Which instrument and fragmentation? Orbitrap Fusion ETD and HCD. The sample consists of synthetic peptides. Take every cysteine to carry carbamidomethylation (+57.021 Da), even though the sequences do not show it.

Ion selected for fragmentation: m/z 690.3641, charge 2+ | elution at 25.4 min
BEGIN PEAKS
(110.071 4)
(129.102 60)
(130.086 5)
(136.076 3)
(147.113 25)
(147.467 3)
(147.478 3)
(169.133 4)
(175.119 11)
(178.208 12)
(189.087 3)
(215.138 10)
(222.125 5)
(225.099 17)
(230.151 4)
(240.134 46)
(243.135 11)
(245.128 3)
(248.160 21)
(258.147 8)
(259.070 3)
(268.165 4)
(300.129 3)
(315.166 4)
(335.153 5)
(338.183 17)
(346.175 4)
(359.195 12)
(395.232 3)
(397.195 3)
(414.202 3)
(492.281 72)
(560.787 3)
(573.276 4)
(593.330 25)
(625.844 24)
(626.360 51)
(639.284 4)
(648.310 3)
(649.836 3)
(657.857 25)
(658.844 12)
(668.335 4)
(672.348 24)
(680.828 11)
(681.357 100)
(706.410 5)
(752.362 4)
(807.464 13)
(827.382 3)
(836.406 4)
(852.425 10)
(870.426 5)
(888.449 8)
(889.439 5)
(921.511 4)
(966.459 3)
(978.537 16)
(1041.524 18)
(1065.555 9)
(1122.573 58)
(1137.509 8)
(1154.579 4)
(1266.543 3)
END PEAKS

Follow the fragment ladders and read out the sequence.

The precursor is at m/z 690.3641, its charge is 2+, and its neutral mass is 1378.714 Da.

From a start of water plus a proton (19.018), the y ions read from the C-terminal end:
y1 147.113: +128.095 = K
y2 248.160: +101.047 = T
y3 395.232: +147.072 = F
y4 492.281: +97.049 = P
y5 593.330: +101.049 = T
y6 706.410: +113.080 = L/I
y7 807.464: +101.054 = T
y8 921.511: +114.047 = N
y9 978.537: +57.026 = G
y10 1065.555: +87.018 = S
y11 1122.573: +57.018 = G
Gap between the last y ion and the whole peptide (MH+): 257.15 = perhaps E + K, or R + T (order unknown)

b ions, from the N-terminus, starting at a proton (1.007):
b2 258.147: +257.140 = perhaps E + K, or R + T (order unknown)
b3 315.166: +57.019 = G
b ion 573.276: +258.110 = an open gap
b ion 888.449: +315.173 = an open gap

These singly charged ions give only part of the sequence: (257.140 Da)GSGNTLTPFTK. Each L may be isoleucine.

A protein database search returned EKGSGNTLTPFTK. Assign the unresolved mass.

- EK: calculated 257.138, observed 257.140
Its calculated mass is 1378.709 Da, and the precursor gives 1378.714.

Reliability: almost certain, 99%
Explained peaks:
  147.113 y1
  248.160 y2
  395.232 y3
  492.281 y4
  593.330 y5
  706.410 y6
  807.464 y7
  921.511 y8
  978.537 y9
  1065.555 y10
  1122.573 y11
  625.844 y12++
  258.147 b2
  315.166 b3
  573.276 b6
  888.449 b9
  129.102 y1-H2O
  130.086 y1-NH3
  240.134 b2-H2O
  870.426 b9-H2O
  230.151 a2
  681.357 prec-H2O++
  215.138 internal-TL
  245.128 internal-PF
  346.175 internal-TPF
  889.439 b9 M+1